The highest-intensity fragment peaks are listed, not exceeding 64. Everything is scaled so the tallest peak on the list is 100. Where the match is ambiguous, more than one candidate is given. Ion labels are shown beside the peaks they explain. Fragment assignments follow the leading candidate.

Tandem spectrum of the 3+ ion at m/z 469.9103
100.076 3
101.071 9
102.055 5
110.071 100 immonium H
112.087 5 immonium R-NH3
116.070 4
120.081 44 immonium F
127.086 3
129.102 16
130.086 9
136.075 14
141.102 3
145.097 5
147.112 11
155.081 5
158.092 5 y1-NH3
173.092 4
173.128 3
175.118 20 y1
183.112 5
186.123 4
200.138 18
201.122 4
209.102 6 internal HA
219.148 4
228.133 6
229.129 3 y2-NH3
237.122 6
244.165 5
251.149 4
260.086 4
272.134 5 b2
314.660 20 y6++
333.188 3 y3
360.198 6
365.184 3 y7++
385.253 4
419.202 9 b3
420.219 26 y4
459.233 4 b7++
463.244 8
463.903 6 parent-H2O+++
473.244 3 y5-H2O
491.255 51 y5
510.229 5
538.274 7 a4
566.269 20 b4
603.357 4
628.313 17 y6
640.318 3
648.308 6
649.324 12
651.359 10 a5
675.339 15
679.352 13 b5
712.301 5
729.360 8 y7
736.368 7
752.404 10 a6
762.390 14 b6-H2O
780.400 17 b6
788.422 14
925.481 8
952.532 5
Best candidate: RDFFLTHASSAR (0.99)
PTMs: none; Calculated monoisotopic mass: 1406.7055 Da; Error: +2.5 ppm; Share of listed intensity explained: 63%; Backbone bonds with an ion: 9 of 11; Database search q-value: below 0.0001; Neutral mass: 1406.709 Da; Order not shown by the fragments: R1-D2, S10-A11

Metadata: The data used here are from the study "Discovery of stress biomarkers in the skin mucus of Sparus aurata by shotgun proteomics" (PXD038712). The sample derives from Sparus aurata. The sample: material: skin mucus; treatment: hypoxia. The protease here was trypsin. Instrument | Q Exactive.